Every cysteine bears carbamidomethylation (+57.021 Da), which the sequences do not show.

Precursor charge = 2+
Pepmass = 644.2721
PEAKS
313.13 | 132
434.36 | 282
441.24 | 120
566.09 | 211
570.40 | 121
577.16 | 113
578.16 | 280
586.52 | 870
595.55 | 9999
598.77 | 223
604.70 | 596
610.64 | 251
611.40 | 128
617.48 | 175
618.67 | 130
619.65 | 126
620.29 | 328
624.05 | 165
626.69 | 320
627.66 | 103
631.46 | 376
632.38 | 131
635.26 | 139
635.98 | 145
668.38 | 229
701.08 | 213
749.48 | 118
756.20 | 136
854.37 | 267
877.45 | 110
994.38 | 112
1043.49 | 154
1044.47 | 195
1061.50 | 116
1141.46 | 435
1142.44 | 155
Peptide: SRS[Phospho]QEWSAEK, 80%; or S[Phospho]RSQEWSAEK, 20%
Observed mass: 1286.530 Da
Fragment ions (first sequence): 595.55 (parent-H3PO4 2+), 1141.46 (b9), 620.29 (y5), 434.36 (y4), 854.37 (b6), 668.38 (b5), 1142.44 (b9 isotope), 1043.49 (b9-H3PO4), 313.13 (b3-H3PO4), 570.40 (b5-H3PO4), 441.24 (b4-H3PO4)

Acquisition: Source organism: Arabidopsis thaliana. Sample details: material: guard cell protoplasts; extract: phosphopeptides (HAMMOC enrichment). The peptides come from proteins digested with trypsin. Mass spectrometer: LTQ Orbitrap. Fragment masses are of low resolution, good to about 0.5 m/z.